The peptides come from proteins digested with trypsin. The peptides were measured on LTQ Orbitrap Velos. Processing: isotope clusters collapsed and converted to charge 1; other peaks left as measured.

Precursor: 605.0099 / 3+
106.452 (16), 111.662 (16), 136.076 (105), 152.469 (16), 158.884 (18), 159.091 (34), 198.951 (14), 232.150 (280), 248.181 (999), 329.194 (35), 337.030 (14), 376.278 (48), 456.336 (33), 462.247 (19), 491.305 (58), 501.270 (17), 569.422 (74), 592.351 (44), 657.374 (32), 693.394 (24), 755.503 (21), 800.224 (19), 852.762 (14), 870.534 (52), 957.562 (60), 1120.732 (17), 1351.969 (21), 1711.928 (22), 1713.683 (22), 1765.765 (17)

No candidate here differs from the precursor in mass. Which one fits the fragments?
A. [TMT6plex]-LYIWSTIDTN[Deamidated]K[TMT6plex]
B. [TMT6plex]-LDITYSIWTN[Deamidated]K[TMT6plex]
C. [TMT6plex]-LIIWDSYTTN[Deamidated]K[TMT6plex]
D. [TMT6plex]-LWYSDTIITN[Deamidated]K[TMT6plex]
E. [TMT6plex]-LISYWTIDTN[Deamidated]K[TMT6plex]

C ([TMT6plex]-LIIWDSYTTN[Deamidated]K[TMT6plex]).

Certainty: 99%
Matched peaks:
136.076: Imm-Y
159.091: Imm-W
376.278: y1
456.336: b2
491.305: y2
569.422: b3
592.351: y3
693.394: y4
755.503: b4
870.534: b5
957.562: b6